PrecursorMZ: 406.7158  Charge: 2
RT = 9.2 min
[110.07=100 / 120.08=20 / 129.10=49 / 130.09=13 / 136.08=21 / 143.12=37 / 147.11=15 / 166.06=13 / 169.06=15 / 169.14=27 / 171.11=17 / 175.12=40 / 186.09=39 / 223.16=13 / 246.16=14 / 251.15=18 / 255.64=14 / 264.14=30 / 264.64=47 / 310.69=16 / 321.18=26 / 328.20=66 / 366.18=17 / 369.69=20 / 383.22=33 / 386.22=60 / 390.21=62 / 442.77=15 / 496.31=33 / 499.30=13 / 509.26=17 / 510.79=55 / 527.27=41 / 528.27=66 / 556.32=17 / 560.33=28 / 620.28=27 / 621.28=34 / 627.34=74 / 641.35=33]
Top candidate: GQMLHAR (prob. 98%)
Modifications: none
Molecular formula: C33H57N13O9S
Theoretical neutral mass: 811.4123 Da
Intensity explained: 31%
Bond coverage: 5 of 6
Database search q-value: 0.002
Source protein: RNA pseudouridylate synthase (DEACI_0152, A0A8S0WHQ4)
Position in protein: 367-373
Organism: Acididesulfobacillus acetoxydans
Specificity: one end was not made by the enzyme
Order taken from the database: G1-Q2
Identified fragments:
y1: 175.12
y2: 246.16
y3: 383.22
y4: 496.31
y5: 627.34
b2: 186.09
y6-NH3++: 369.69
b2-NH3: 169.06
b6-NH3: 621.28
immonium H: 110.07

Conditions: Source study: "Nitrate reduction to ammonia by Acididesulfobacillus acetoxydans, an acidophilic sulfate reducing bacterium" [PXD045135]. Sample: Acididesulfobacillus acetoxydans. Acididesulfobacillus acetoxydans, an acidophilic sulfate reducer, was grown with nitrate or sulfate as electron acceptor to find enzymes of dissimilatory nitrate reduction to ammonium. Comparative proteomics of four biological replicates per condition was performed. Conditions of this sample: strain: DSM 29876; material: cells; medium: anoxic basal medium with glycerol and yeast extract; time: mid-exponential phase; treatment: nitrate as electron acceptor (20 mM nitrate). Digest: trypsin. Instrument: Orbitrap Exploris 480 (fragmentation by HCD).